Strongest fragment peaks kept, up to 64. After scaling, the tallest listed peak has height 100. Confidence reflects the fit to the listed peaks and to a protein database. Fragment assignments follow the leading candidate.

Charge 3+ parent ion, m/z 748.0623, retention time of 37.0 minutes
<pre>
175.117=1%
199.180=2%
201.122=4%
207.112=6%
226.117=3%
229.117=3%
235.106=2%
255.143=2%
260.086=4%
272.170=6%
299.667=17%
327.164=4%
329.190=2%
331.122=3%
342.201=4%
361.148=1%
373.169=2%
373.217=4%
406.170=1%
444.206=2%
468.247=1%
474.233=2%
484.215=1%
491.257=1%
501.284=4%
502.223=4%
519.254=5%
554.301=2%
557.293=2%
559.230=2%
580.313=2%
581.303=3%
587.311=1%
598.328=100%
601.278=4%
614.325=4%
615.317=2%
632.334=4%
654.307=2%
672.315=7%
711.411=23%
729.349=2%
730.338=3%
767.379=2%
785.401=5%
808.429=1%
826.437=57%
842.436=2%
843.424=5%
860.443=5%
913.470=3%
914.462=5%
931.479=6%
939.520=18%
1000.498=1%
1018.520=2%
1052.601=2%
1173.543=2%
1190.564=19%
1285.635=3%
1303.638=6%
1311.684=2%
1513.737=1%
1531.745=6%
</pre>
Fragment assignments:
  175.117 y1
  201.122 int LD-CO
  207.112 a2
  226.117 int PQ
  229.117 int LD
  235.106 b2
  255.143 y2-NH3
  260.086 int SGD
  272.170 y2
  299.667 y5(2+)
  327.164 int PQT
  331.122 int ASGD
  342.201 int LLD
  373.169 int SGDL
  373.217 y3
  406.170 b4
  491.257 a5
  502.223 b5-NH3
  519.254 b5
  580.313 y5-H2O
  581.303 y5-NH3
  598.328 y5
  614.325 b6-H2O
  615.317 b6-NH3
  632.334 b6
  711.411 y6
  729.349 b7-H2O
  730.338 b7-NH3
  808.429 y7-H2O
  826.437 y7
  842.436 b8-H2O
  843.424 b8-NH3
  860.443 b8
  913.470 b9-H2O
  914.462 b9-NH3
  931.479 b9
  939.520 y8
  1000.498 b10-H2O
  1018.520 b10
  1052.601 y9
  1173.543 b12-NH3
  1190.564 b12
  1285.635 b13-H2O
  1303.638 b13
  1311.684 y12
  1513.737 b15-H2O
  1531.745 b15
Proposed sequence: SFGNLLDLASGDLLDIPQTPR
Reliability: 99%
Competing matches: none in contention
PTMs: none
Monoisotopic mass: 2241.1641 Da
Explained intensity: 90%
Cleavages seen: 15 of 20
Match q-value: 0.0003
Order not shown by the fragments: S1-F2, G3-N4, D7-L8, G11-D12, P17-Q18

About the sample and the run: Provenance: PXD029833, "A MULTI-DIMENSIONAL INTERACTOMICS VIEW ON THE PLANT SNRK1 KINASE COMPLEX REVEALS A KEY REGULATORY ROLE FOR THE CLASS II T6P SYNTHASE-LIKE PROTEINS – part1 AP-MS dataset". organism=Arabidopsis thaliana. The proteins had been digested by trypsin.